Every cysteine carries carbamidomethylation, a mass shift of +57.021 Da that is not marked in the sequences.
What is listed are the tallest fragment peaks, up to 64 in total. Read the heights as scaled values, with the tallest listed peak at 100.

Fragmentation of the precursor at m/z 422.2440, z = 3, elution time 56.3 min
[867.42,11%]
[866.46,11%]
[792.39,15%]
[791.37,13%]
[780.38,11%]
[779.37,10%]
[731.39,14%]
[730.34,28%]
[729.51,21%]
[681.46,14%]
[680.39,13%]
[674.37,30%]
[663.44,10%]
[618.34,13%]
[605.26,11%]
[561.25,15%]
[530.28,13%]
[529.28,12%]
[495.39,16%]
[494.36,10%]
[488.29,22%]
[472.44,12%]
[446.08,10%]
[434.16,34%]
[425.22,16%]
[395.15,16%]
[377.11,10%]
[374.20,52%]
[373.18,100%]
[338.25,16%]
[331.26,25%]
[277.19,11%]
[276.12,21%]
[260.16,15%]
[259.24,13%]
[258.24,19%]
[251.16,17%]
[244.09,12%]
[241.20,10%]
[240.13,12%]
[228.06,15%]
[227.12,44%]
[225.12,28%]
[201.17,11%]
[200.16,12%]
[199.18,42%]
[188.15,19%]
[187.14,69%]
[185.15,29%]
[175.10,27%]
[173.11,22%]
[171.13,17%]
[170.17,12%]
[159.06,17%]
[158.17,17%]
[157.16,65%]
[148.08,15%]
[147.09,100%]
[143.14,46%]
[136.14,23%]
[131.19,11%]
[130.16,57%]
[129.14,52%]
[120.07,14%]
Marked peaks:
m/z 129.14: y1-H2O
m/z 147.09: y1
m/z 157.16: a2
m/z 185.15: b2
m/z 187.14: y3++
m/z 276.12: y2
m/z 373.18: y3
m/z 434.16: y8++
m/z 495.39: b10++
m/z 529.28: y5
m/z 866.46: y8
Top hit: LATLHSIGVPEK
Est. probability: 99%
PTMs: none
Elemental formula: C57H97N15O17
Precursor error: -6.7 ppm
Protein: Cilia- and flagella-associated protein 45 (AB1Y20_011796, A0AB34IJ60)
Organism: Prymnesium parvum
Measured neutral mass: 1263.710 Da
Stretches of unproven order: L1-A2, T3-L4, H5-I7, G8-V9

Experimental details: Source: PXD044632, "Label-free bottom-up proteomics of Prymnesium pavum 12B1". Sample from Prymnesium parvum. Sample conditions: strain: 12B1; material: lyophilized cell pellet; extract: tryptic peptides (urea/SDS lysate). Proteins were cut into peptides with trypsin. MS/MS on Orbitrap Fusion, fragmentation by HCD. Fragment masses are of low resolution, good to about 0.5 m/z.